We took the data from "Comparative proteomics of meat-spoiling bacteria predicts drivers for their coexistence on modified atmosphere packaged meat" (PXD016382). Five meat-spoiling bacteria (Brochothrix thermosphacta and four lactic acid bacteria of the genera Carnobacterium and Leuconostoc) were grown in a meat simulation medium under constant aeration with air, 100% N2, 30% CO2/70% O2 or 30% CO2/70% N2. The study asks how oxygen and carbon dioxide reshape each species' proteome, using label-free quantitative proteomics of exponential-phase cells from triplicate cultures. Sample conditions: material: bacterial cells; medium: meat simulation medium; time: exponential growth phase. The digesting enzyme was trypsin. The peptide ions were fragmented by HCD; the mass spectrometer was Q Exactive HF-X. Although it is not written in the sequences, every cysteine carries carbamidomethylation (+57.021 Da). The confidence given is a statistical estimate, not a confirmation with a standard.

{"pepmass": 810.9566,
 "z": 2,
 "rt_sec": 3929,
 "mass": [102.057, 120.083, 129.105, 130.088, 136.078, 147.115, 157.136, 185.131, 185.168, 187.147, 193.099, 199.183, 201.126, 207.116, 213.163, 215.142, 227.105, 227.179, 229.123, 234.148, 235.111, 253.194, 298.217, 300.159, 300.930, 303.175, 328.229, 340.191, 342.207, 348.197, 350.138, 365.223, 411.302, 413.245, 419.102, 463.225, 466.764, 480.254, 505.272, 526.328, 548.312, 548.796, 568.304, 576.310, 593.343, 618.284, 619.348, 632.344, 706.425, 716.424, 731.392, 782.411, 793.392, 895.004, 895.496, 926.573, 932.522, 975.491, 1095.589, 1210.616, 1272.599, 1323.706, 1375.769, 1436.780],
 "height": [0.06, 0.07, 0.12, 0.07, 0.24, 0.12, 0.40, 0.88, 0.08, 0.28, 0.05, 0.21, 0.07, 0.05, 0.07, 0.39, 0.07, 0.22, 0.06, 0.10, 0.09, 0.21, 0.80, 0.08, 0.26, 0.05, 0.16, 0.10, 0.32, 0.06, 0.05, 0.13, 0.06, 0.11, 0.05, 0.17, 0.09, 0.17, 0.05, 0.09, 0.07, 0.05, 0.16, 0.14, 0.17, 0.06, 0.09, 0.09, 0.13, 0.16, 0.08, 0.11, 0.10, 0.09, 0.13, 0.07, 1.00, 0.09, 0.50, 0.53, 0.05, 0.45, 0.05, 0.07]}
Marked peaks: imm E (102.06); imm F (120.08); y1-H2O (129.11); y1-NH3 (130.09); imm Y (136.08); y1 (147.12); a2 (157.14); b2 (185.13); int(LI-CO) (199.18); y2-NH3 (201.13); int(PE) (227.11); int(LI) (227.18); int(LD) (229.12); b3 (298.22); int(PEI) (340.19); int(ILD) (342.21); y3-NH3 (348.20); y3 (365.22); b4 (411.30); y4-NH3 (463.23); y8++ (466.76); y4 (480.25); int(ILDY) (505.27); b5 (526.33); int(PEILD) (568.30); y5-NH3 (576.31); y5 (593.34); y6 (706.43); y8 (932.52); y9 (1095.59); y10 (1210.62); y11 (1323.71); y12 (1436.78)
Possible identities:
  ALILDYPEILDFAK	99%
Elemental formula: C78H121N15O22; Monoisotopic mass: 1619.8811 Da; Precursor error: +10.8 ppm; Intensity explained: 70%